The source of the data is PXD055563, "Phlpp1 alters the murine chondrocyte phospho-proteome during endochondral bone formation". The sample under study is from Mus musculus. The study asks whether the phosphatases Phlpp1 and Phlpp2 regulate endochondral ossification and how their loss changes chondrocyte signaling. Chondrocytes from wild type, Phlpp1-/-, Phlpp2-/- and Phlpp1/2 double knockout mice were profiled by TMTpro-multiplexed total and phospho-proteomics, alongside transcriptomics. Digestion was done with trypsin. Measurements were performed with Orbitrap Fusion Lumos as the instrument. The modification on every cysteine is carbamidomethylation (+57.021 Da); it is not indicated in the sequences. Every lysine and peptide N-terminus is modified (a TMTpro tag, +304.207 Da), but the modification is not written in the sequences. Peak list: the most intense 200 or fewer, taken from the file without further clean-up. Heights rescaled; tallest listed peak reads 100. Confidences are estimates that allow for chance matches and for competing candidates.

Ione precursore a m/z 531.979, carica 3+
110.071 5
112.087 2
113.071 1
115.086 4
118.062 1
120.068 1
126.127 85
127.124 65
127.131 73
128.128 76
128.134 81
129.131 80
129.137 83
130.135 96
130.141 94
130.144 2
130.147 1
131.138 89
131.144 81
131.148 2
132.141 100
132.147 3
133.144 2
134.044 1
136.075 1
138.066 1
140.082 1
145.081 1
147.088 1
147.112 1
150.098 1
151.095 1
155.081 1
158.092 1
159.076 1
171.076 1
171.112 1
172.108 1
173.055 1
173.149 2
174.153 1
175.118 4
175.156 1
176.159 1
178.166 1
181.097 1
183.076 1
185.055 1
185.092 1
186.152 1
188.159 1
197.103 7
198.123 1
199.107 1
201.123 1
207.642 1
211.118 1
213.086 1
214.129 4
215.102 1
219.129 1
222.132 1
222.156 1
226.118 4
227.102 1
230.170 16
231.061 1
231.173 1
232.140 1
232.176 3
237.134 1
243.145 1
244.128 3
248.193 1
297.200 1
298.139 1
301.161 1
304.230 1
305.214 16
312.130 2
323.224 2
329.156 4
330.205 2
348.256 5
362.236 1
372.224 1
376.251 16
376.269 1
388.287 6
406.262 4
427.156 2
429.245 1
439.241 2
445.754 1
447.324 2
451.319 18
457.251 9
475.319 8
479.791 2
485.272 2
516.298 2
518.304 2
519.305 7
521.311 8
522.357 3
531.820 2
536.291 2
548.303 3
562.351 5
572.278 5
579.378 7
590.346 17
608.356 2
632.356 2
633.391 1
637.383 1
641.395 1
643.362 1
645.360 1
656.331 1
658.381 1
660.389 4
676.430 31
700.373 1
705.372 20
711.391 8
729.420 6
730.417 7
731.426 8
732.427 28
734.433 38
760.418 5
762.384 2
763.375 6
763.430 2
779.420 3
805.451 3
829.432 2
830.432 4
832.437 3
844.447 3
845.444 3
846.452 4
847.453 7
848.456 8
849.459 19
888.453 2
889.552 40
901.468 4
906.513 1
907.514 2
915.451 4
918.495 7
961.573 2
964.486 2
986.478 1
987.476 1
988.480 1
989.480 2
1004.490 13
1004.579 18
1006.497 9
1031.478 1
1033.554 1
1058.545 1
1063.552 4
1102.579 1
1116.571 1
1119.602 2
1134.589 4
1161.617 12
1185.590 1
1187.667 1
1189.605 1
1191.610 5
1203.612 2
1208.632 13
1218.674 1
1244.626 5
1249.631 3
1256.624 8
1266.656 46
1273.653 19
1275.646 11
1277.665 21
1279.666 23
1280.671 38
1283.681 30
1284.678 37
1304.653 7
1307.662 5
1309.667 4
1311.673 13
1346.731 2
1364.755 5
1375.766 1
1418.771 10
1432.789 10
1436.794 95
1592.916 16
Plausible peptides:
  AVDN(deam)GRPQK - confident
Modified residues: deamidation on N4
Calculated mass: 1592.9131 Da
Cleavages seen: 7 of 8
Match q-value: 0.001
Order not shown by the fragments: G5-R6
Fragment annotation:
imm R-NH3 112.087
tag reporter 126.127
tag reporter 127.124
tag reporter 127.131
tag reporter 128.128
tag reporter 128.134
tag reporter 129.131
tag reporter 129.137
tag reporter 130.135
tag reporter 130.141
tag reporter 130.144
tag reporter 130.147
tag reporter 131.138
tag reporter 131.144
tag reporter 131.148
tag reporter 132.141
tag reporter 132.147
tag reporter 133.144
intact tag 305.214
internal N(deam)GR 329.156
y3-NH3++ 330.205
a1 348.256
b1 376.251
internal GRPQ 439.241
a2 447.324
y1 451.319
b2 475.319
a3 562.351
y2 579.378
b3 590.346
y3 676.430
b4 705.372
y5 889.552
b6-NH3 901.468
b6 918.495
y6 1004.579
y7-NH3 1102.579
y7 1119.602
y8 1218.674